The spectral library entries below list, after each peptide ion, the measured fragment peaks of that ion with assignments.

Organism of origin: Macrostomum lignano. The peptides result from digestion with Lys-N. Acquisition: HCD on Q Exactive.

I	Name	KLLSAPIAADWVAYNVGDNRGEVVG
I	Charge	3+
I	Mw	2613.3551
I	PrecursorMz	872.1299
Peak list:
#1 x 120.0813 relInt 19.8
#2 x 129.1026 relInt 46.4
#3 x 130.0655 relInt 27.2
#4 x 136.0760 relInt 46.8 ann imm. Y
#5 x 159.0920 relInt 100.0 ann imm. W
#6 x 171.1496 relInt 11.4 ann int(VV-CO)
#7 x 173.1288 relInt 8.4 ann int(LS-CO)
#8 x 175.1081 relInt 30.9 ann y2+
#9 x 178.0539 relInt 7.9
#10 x 183.1496 relInt 11.2
#11 x 199.1447 relInt 11.1 ann int(VV)
#12 x 201.1239 relInt 13.0 ann int(LS)
#13 x 210.5015 relInt 8.1
#14 x 278.1140 relInt 11.0 ann int(YN)
#15 x 355.2710 relInt 7.6 ann b3+
#16 x 468.2463 relInt 10.7 ann int(PIAAD)
#17 x 495.3301 relInt 8.0 ann b5-H2O+
#18 x 513.3406 relInt 28.7 ann b5+
#19 x 583.8338 relInt 11.3 ann b11++
#20 x 629.2644 relInt 9.8
#21 x 723.4769 relInt 11.8 ann b7+
#22 x 728.3336 relInt 13.6
#23 x 730.3868 relInt 25.0 ann y7+
#24 x 794.5153 relInt 8.8 ann b8+
#25 x 827.4028 relInt 10.6 ann y8-H2O+
#26 x 845.4136 relInt 8.1 ann y8+
#27 x 865.5503 relInt 7.6 ann b9+
#28 x 902.4343 relInt 54.7 ann y9+
#29 x 980.5804 relInt 46.2 ann b10+
#30 x 1001.5018 relInt 17.8 ann y10+
#31 x 1076.4756 relInt 8.8
#32 x 1115.5443 relInt 21.9 ann y11+
#33 x 1166.6604 relInt 18.8 ann b11+
#34 x 1171.1047 relInt 13.6 ann b22++
#35 x 1175.5494 relInt 10.4
#36 x 1221.1406 relInt 8.1
#37 x 1265.7299 relInt 7.4 ann b12+
#38 x 1278.6083 relInt 15.0 ann y12+
#39 x 1336.7628 relInt 9.9 ann b13+
#40 x 1349.6475 relInt 17.7 ann y13+
Confidence in the match: 99%

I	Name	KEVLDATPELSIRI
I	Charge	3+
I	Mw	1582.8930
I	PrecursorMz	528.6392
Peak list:
#1 x 101.0716 relInt 13.2
#2 x 102.0556 relInt 14.8 ann imm. E
#3 x 110.0719 relInt 30.2
#4 x 116.0712 relInt 17.9
#5 x 120.0812 relInt 100.0
#6 x 129.1026 relInt 46.0
#7 x 132.1021 relInt 13.7 ann y1+
#8 x 136.0760 relInt 52.0
#9 x 156.0770 relInt 24.2
#10 x 157.1338 relInt 21.6
#11 x 159.0919 relInt 18.4
#12 x 166.0866 relInt 36.3
#13 x 173.0925 relInt 17.5
#14 x 173.1288 relInt 10.8
#15 x 176.0204 relInt 9.7
#16 x 178.0537 relInt 20.7
#17 x 184.0735 relInt 11.7
#18 x 185.1289 relInt 19.9
#19 x 199.1082 relInt 39.6
#20 x 201.0876 relInt 14.5
#21 x 201.1239 relInt 15.8
#22 x 211.2405 relInt 14.3
#23 x 215.1395 relInt 10.1
#24 x 227.1030 relInt 48.7
#25 x 244.0752 relInt 11.3
#26 x 258.1455 relInt 10.2 ann b2+
#27 x 357.7111 relInt 12.1
#28 x 375.2354 relInt 13.6
#29 x 401.2885 relInt 9.3 ann y3+
#30 x 414.2534 relInt 44.2 ann y7++
#31 x 488.3199 relInt 61.9 ann y4+
#32 x 534.7662 relInt 11.5
#33 x 585.3261 relInt 22.8 ann b5+
#34 x 601.4044 relInt 62.6 ann y5+
#35 x 656.3625 relInt 22.9 ann b6+
#36 x 714.4207 relInt 10.3
#37 x 730.4470 relInt 40.9 ann y6+
#38 x 739.3994 relInt 11.7 ann b7-H2O+
#39 x 757.4109 relInt 14.0 ann b7+
#40 x 827.5005 relInt 54.8 ann y7+
Confidence in the match: 99%

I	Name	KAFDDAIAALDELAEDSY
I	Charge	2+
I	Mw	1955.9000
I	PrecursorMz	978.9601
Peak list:
#1 x 102.0556 relInt 43.3 ann imm. E
#2 x 110.0718 relInt 31.5
#3 x 120.0813 relInt 77.4 ann imm. F
#4 x 129.1026 relInt 100.0
#5 x 136.0760 relInt 79.7 ann imm. Y
#6 x 138.0551 relInt 18.3
#7 x 173.0923 relInt 25.5 ann int(AE-CO)
#8 x 178.0538 relInt 19.0
#9 x 182.0815 relInt 80.0 ann y1+
#10 x 184.0740 relInt 18.5
#11 x 185.1287 relInt 31.7 ann int(AI)
#12 x 201.0877 relInt 58.4 ann int(AE)
#13 x 203.0666 relInt 42.5 ann int(DS)
#14 x 229.1185 relInt 21.8 ann int(LD)
#15 x 243.1336 relInt 20.4 ann int(EL)
#16 x 244.0924 relInt 19.5
#17 x 245.0773 relInt 64.9 ann int(DE)
#18 x 269.1135 relInt 65.8 ann y2+
#19 x 300.1555 relInt 31.0 ann int(DAI)
#20 x 314.0992 relInt 25.7
#21 x 316.1147 relInt 33.8 ann int(AED)
#22 x 358.1613 relInt 63.9 ann int(LDE)
#23 x 366.1303 relInt 20.5 ann y3-H2O+
#24 x 371.1922 relInt 22.6 ann int(DAIA)
#25 x 384.1410 relInt 19.9 ann y3+
#26 x 403.1463 relInt 26.8 ann int(AEDS)
#27 x 429.1987 relInt 44.1 ann int(ALDE)
#28 x 431.1570 relInt 19.2
#29 x 452.2332 relInt 20.0 ann b9++
#30 x 462.2364 relInt 24.1 ann b4+
#31 x 500.2351 relInt 24.3
#32 x 577.2635 relInt 22.2 ann b5+
#33 x 630.8110 relInt 19.5 ann b12++
#34 x 648.2983 relInt 34.9 ann b6+
#35 x 761.3848 relInt 65.3 ann b7+
#36 x 832.4212 relInt 55.2 ann b8+
#37 x 903.4578 relInt 69.2 ann b9+
#38 x 1016.5423 relInt 50.5 ann b10+
#39 x 1131.5675 relInt 31.9 ann b11+
#40 x 1260.6108 relInt 73.8 ann b12+
Confidence in the match: 99%

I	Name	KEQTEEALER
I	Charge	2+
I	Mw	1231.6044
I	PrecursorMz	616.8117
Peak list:
#1 x 101.0716 relInt 4.5 ann imm. Q
#2 x 101.1080 relInt 7.8 ann a1+
#3 x 102.0556 relInt 7.0 ann imm. E
#4 x 110.0718 relInt 9.2
#5 x 116.0711 relInt 4.0
#6 x 129.1026 relInt 100.0
#7 x 136.0759 relInt 3.7
#8 x 155.1181 relInt 5.2
#9 x 175.1193 relInt 29.1 ann y1+
#10 x 183.1132 relInt 4.7
#11 x 195.1132 relInt 9.1
#12 x 200.1398 relInt 31.9
#13 x 212.1397 relInt 4.9
#14 x 213.1240 relInt 6.8
#15 x 222.1242 relInt 4.6
#16 x 228.1347 relInt 5.4
#17 x 240.1346 relInt 27.4 ann b2-H2O+
#18 x 241.1185 relInt 7.4 ann b2-NH3+
#19 x 258.1452 relInt 8.6 ann b2+
#20 x 304.1622 relInt 4.8 ann y2+
#21 x 307.1438 relInt 5.2
#22 x 351.1662 relInt 3.7
#23 x 368.1931 relInt 6.4 ann b3-H2O+
#24 x 369.1758 relInt 4.0 ann b3-NH3+
#25 x 386.2039 relInt 5.0 ann b3+
#26 x 417.2463 relInt 5.4 ann y3+
#27 x 436.1869 relInt 3.6
#28 x 479.2357 relInt 7.0 ann y8-H2O++
#29 x 488.2834 relInt 16.0 ann y4+
#30 x 607.8052 relInt 8.4 ann parent-H2O++
#31 x 608.2985 relInt 15.3 ann parent-NH3++
#32 x 746.3698 relInt 16.3 ann y6+
#33 x 847.4169 relInt 33.1 ann y7+
#34 x 957.4643 relInt 8.5 ann y8-H2O+
#35 x 958.4529 relInt 10.9 ann y8-NH3+
#36 x 975.4762 relInt 33.1 ann y8+
#37 x 1003.4834 relInt 6.0
#38 x 1004.4836 relInt 17.9
#39 x 1086.5062 relInt 7.0 ann y9-H2O+
#40 x 1104.5186 relInt 41.0 ann y9+
Confidence in the match: 99%

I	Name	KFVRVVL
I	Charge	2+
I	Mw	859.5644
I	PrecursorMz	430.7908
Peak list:
#1 x 102.0556 relInt 6.2
#2 x 104.0534 relInt 3.8
#3 x 120.0812 relInt 27.6 ann imm. F
#4 x 129.1025 relInt 65.8
#5 x 132.1022 relInt 10.3 ann y1+
#6 x 134.0450 relInt 8.8
#7 x 201.0874 relInt 8.6
#8 x 231.1496 relInt 10.5
#9 x 239.1505 relInt 5.1
#10 x 247.1293 relInt 5.1
#11 x 257.6607 relInt 6.2 ann b4-NH3++
#12 x 259.1446 relInt 3.8 ann b2-NH3+
#13 x 269.1612 relInt 5.4
#14 x 293.1973 relInt 5.2
#15 x 307.1943 relInt 4.1 ann b5-NH3++
#16 x 315.7076 relInt 3.6 ann b5++
#17 x 342.7317 relInt 7.9
#18 x 351.2450 relInt 15.2
#19 x 354.2141 relInt 6.3
#20 x 356.7293 relInt 4.1 ann b6-NH3++
#21 x 365.2427 relInt 3.8 ann b6++
#22 x 385.2197 relInt 10.1
#23 x 400.2194 relInt 5.9
#24 x 403.2460 relInt 6.9 ann int(FVR)
#25 x 422.2766 relInt 13.0 ann parent-NH3++
#26 x 482.2726 relInt 6.9
#27 x 485.2878 relInt 4.6
#28 x 486.3407 relInt 6.2 ann y4+
#29 x 573.3881 relInt 5.5
#30 x 585.3217 relInt 16.9
#31 x 585.4090 relInt 44.0 ann y5+
#32 x 601.3831 relInt 6.9
#33 x 613.3140 relInt 23.9
#34 x 613.3820 relInt 4.6 ann b5-NH3+
#35 x 619.3937 relInt 9.0
#36 x 630.4097 relInt 3.8 ann b5+
#37 x 644.3410 relInt 6.1
#38 x 698.4015 relInt 5.0
#39 x 732.4781 relInt 100.0 ann y6+
#40 x 742.4619 relInt 6.7
Confidence in the match: 99%